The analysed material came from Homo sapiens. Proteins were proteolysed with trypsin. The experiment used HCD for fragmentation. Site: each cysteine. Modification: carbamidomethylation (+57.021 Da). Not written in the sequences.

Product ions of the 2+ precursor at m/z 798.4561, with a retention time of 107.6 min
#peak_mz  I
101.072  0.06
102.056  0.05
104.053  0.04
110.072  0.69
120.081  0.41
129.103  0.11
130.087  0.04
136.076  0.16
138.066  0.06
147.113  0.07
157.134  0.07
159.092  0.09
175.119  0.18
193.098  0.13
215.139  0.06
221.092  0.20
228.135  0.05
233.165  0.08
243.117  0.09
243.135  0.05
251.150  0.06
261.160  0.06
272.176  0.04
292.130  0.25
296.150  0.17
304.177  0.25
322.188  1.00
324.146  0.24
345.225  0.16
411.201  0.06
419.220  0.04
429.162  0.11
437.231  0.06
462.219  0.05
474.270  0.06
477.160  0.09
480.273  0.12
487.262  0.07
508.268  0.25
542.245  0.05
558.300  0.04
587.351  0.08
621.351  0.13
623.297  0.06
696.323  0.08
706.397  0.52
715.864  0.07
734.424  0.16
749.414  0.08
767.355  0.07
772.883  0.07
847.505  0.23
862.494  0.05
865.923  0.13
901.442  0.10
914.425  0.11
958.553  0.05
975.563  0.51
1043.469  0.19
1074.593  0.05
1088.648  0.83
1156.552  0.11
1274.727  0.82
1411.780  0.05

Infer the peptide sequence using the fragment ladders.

Neutral precursor mass: 1594.898 Da, from m/z 798.4561 at charge 2+.

In the y series, reading runs from the C-terminus and begins at water plus a proton (19.018):
y1 175.119: +156.101 = R
y3 345.225: +170.106 = perhaps A + V, or G + L/I (order unknown)
y4 474.270: +129.045 = E
y5 587.351: +113.081 = L/I
y6 734.424: +147.073 = F
y7 847.505: +113.081 = L/I
y8 975.563: +128.058 = Q
y9 1088.648: +113.085 = L/I
y10 1274.727: +186.079 = W
y11 1411.780: +137.053 = H
From the final y ion to the whole peptide (MH+): 184.12 = perhaps A + L/I (order unknown)

Reading from the N-terminal end, the b series starts at a proton (1.007):
b(n) 322.188: +321.181 = a gap that this step does not resolve
b(n) 508.268: +186.080 = W
b(n) 621.351: +113.083 = L/I
b(n) 749.414: +128.063 = Q
b(n) 862.494: +113.080 = L/I

What the steps support is (184.12 Da)HWLQLFLE(170.106 Da)R; they leave the rest open. Read L as L or I.

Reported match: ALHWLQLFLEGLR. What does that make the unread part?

The gap of 184.12 is AL, calculated 184.121.
The gap of 170.106 is GL, calculated 170.106.
Peptide mass: 1594.898 Da (calculated).

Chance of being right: 99%
Labelled peaks: 101.072 is imm(Q); 102.056 is imm(E); 110.072 is imm(H); 120.081 is imm(F); 157.134 is a2; 159.092 is imm(W); 175.119 is y1; 215.139 is internal LE-28; 233.165 is internal LF-28; 243.135 is internal LE; 251.150 is internal LH; 261.160 is internal LF; 296.150 is internal HW-28; 304.177 is b3-18; 322.188 is b3; 324.146 is internal HW; 345.225 is y3; 437.231 is internal LHW; 474.270 is y4; 480.273 is a4; 508.268 is b4; 587.351 is y5; 621.351 is b5; 706.397 is y11(2+); 734.424 is y6; 749.414 is b6; 847.505 is y7; 862.494 is b7; 975.563 is y8; 1088.648 is y9; 1274.727 is y10; 1411.780 is y11